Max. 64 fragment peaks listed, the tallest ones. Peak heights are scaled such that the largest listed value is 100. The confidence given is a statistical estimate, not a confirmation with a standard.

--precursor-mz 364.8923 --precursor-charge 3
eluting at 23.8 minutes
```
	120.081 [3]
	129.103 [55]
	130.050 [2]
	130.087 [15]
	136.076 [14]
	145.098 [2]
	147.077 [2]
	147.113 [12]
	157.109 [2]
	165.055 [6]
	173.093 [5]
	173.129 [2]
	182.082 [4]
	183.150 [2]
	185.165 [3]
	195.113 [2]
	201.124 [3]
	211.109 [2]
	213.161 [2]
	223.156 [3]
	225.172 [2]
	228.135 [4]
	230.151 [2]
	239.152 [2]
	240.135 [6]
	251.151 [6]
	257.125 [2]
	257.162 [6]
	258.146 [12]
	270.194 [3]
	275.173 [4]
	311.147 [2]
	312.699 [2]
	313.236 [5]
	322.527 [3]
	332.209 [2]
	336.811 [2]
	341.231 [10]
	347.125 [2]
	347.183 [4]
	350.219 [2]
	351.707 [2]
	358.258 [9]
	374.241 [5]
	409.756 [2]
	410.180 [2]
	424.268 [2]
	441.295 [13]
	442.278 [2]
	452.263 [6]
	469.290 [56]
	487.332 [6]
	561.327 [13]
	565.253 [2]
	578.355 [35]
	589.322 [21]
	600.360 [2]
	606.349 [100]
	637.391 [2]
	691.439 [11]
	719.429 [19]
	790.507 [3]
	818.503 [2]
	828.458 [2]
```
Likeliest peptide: RLAQHLVQK - high, 99%
Molecular formula: C48H85N17O12 | Explained intensity: 78% | Bonds covered: 7 of 8 | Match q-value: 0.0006 | Neutral mass: 1091.655 Da | Residues whose order the peaks leave open: R1-L2
What each peak is: y1-18 129.103, y1-17 130.087, y1 147.113, int LV-28 185.165, int LV 213.161, int HL-28 223.156, int VQ 228.135, int HL 251.151, y2-18 257.162, y2-17 258.146, b2 270.194, y2 275.173, y5^2+ 312.699, a3 313.236, b3 341.231, int HLV 350.219, b6-17^2+ 351.707, y3 374.241, b7^2+ 409.756, a4 441.295, b4-17 452.263, b4 469.290, a5 578.355, b5-17 589.322, b5 606.349, a6 691.439, b6 719.429, a7 790.507, b7 818.503

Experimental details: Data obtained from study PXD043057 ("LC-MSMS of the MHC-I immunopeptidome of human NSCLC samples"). Organism of origin: Homo sapiens. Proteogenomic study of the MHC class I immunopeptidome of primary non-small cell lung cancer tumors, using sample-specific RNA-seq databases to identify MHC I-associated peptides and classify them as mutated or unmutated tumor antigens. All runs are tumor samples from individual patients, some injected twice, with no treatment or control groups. The analysis was done without digesting the sample with a protease. Acquisition was done on orbitrap.